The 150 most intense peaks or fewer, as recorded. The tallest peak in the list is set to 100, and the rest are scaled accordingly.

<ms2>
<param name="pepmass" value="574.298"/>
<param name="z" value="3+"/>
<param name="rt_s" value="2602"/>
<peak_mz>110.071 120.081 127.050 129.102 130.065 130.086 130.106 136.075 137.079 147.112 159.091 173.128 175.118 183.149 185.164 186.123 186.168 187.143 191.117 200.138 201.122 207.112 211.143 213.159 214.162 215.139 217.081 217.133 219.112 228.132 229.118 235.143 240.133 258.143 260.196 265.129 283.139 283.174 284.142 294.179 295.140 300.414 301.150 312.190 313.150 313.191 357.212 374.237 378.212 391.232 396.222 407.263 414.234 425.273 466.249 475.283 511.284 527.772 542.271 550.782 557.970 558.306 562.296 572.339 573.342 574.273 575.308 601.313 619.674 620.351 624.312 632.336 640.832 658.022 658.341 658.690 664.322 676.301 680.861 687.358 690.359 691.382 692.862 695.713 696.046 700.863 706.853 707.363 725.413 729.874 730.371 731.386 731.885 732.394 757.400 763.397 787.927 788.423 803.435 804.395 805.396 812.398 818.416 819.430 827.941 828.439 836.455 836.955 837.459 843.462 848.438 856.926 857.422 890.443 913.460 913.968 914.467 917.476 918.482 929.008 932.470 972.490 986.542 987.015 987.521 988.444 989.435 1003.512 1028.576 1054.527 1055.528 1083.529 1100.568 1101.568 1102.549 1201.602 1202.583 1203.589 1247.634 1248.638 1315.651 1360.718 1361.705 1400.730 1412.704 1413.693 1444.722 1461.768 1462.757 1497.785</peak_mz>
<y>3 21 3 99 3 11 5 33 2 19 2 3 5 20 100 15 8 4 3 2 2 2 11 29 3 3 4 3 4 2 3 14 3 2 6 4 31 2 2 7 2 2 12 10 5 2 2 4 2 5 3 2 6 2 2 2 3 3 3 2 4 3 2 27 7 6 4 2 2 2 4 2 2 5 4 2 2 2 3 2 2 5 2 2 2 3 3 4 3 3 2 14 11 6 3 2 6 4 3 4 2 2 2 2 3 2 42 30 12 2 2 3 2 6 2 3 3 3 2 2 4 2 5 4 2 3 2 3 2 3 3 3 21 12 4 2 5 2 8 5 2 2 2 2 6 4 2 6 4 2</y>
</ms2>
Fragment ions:
ion	m/z
y(1)	147.112
y(2)	294.179
y(3)	391.232
y(5)	562.296
y(6)	690.359
y(9)	1054.527
y(9) 2+	527.772
y(10)	1201.602
y(10) 2+	601.313
y(13) 2+	729.874
b(7)	804.395
b(8)	917.476
y(1)-H2O	129.102
y(1)-NH3	130.086
a(2)	235.143
Imm-H	110.071
Imm-F	120.081
Imm-Y	136.075
y(1)-H2O isotope	130.106
Imm-Y isotope	137.079
y(13) 2+ isotope	730.371
b(7) isotope	805.396
b(8) isotope	918.482
y(9) isotope	1055.528
Likeliest peptide: VYGTVFHINQGNPFK
Confidence in the match: very high
Chemical formula: C81H117N21O21
Calculated mass: 1719.8733 Da
Explained intensity: 25%
Bonds covered: 10 of 14
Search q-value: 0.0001
Protein's organism: Mus musculus
Precursor neutral mass: 1719.872 Da
Looks chimeric with: LVINGKPITIFQERDPTNIK (4+, m/z 574.83): b(2) 213.159, y(2) 260.196, y(3) 374.237, y(4) 475.283, y(5) 572.339, y(6) 687.358, y(7) 843.462, y(9) 1100.568, y(10) 1247.634, y(11) 1360.718, y(12) 1461.768

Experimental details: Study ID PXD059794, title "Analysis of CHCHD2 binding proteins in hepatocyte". Source species: Mus musculus. Experimental condition: material: primary hepatocytes; genotype: overexpression of human CHCHD2 (adenovirus); extract: co-immunoprecipitation eluate. The peptides result from digestion with trypsin. Data acquired on Q Exactive HF.